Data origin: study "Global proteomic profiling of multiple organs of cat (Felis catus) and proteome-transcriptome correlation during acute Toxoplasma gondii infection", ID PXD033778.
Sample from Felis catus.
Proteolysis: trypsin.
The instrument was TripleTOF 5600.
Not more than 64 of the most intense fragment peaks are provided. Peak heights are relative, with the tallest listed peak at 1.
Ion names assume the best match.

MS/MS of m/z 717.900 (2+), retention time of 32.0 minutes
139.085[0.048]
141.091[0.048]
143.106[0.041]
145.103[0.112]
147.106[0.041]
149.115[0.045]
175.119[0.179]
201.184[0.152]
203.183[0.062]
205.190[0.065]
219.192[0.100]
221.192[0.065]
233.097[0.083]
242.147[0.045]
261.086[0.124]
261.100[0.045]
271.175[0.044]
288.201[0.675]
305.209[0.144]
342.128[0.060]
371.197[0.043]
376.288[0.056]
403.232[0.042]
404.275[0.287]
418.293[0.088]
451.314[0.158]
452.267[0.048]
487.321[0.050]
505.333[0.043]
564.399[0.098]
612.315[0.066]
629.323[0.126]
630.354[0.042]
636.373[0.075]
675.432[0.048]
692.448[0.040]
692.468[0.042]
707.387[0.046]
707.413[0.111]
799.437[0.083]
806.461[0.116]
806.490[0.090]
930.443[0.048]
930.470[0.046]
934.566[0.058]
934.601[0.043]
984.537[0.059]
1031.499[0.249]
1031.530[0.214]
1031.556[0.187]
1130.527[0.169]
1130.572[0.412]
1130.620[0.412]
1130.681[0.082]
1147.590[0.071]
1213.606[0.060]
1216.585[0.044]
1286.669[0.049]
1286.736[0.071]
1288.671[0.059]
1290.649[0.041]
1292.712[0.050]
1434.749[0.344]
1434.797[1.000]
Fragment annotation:
m/z 175.119: y1 +R
m/z 288.201: y2 +L
m/z 403.232: y3 +D
m/z 629.323: y5 +PE
m/z 799.437: y7 +AV
m/z 930.470: y8 +M
m/z 1031.530: y9 +T
m/z 404.275: b1 +[iTRAQ8plex]-V
m/z 505.333: b2 +T
m/z 636.373: b3 +M
m/z 707.413: b4 +A
m/z 806.461: b5 +V
m/z 1147.590: b8 +PED
m/z 271.175: y2-NH3
m/z 487.321: b2-H2O
m/z 376.288: a1
m/z 1434.797: p
m/z 342.128: PED internal
Leading candidate: [iTRAQ8plex]-VTMAVPEDLR
Assignment confidence: 99%
Other candidates: none in contention
Modified residues: an iTRAQ 8-plex tag on the N-terminus
Calculated monoisotopic mass: 1433.7855 Da
Backbone bonds with an ion: 8 of 9
Source protein: Agenet-like domain-containing protein (FXR2, A0ABI7YEA2)
Residues: 153-162
Organism: Felis catus
Observed mass: 1433.785 Da
Order not shown by the fragments: P6-E7